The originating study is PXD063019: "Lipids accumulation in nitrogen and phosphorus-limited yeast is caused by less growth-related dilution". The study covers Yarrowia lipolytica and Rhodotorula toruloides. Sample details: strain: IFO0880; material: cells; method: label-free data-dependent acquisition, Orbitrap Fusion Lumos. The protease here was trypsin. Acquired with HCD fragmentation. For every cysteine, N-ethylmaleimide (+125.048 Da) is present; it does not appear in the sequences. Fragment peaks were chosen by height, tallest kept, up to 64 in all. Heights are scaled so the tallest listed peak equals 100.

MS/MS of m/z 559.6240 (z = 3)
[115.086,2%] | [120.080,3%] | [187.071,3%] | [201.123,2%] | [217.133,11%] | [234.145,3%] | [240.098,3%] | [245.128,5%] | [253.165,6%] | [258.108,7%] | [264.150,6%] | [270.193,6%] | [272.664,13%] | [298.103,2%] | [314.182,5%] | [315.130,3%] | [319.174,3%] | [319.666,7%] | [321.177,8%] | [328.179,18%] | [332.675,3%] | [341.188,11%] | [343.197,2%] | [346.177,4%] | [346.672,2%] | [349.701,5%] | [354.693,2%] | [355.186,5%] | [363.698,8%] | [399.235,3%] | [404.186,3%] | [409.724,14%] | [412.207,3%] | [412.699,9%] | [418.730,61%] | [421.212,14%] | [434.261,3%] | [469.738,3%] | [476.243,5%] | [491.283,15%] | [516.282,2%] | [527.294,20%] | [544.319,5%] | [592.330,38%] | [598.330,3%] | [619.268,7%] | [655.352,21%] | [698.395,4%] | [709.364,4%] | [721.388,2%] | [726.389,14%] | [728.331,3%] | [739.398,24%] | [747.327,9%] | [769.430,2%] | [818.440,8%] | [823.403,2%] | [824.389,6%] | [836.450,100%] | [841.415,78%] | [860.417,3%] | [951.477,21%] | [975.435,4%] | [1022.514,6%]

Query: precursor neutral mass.
The calculation (m/z − 1.00728) × 3 returns 1675.850 Da.

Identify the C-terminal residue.
Lysine, K.

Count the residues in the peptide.
Peptide length = 15 residues.

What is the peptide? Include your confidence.
  LREQQADPFTGLSSK (prob. 99%)

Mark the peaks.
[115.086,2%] ? | [120.080,3%] imm(F) | [187.071,3%] int AD | [201.123,2%] int LS | [217.133,11%] int PF-CO | [234.145,3%] y2 | [240.098,3%] int EQ-H2O | [245.128,5%] int PF | [253.165,6%] b2-NH3 | [258.108,7%] int EQ | [264.150,6%] b4(2+) | [270.193,6%] b2 | [272.664,13%] ? | [298.103,2%] ? | [314.182,5%] ? | [315.130,3%] int QAD | [319.174,3%] b5-H2O(2+) | [319.666,7%] b5-NH3(2+) | [321.177,8%] y3 | [328.179,18%] b5(2+) | [332.675,3%] ? | [341.188,11%] ? | [343.197,2%] ? | [346.177,4%] int PFT | [346.672,2%] ? | [349.701,5%] ? | [354.693,2%] b6-H2O(2+) | [355.186,5%] b6-NH3(2+) | [363.698,8%] b6(2+) | [399.235,3%] b3 | [404.186,3%] ? | [409.724,14%] y8-H2O(2+) | [412.207,3%] b7-H2O(2+) | [412.699,9%] b7-NH3(2+) | [418.730,61%] y8(2+) | [421.212,14%] b7(2+) | [434.261,3%] y4 | [469.738,3%] b8(2+) | [476.243,5%] y9(2+) | [491.283,15%] y5 | [516.282,2%] int PFTGL | [527.294,20%] b4 | [544.319,5%] ? | [592.330,38%] y6 | [598.330,3%] ? | [619.268,7%] ? | [655.352,21%] b5 | [698.395,4%] a6 | [709.364,4%] b6-NH3 | [721.388,2%] y7-H2O | [726.389,14%] b6 | [728.331,3%] ? | [739.398,24%] y7 | [747.327,9%] ? | [769.430,2%] ? | [818.440,8%] y8-H2O | [823.403,2%] b7-H2O | [824.389,6%] b7-NH3 | [836.450,100%] y8 | [841.415,78%] b7 | [860.417,3%] ? | [951.477,21%] y9 | [975.435,4%] ? | [1022.514,6%] y10

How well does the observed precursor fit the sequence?
Calculated m/z 559.6249 implies an error of -1.7 ppm.

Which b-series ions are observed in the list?
b2, b3, b4, b5, b6, b7 and b8.

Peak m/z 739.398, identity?
m/z 739.398 is labelled y7, which refers to the last 7 residues (FTGLSSK), charge 1+.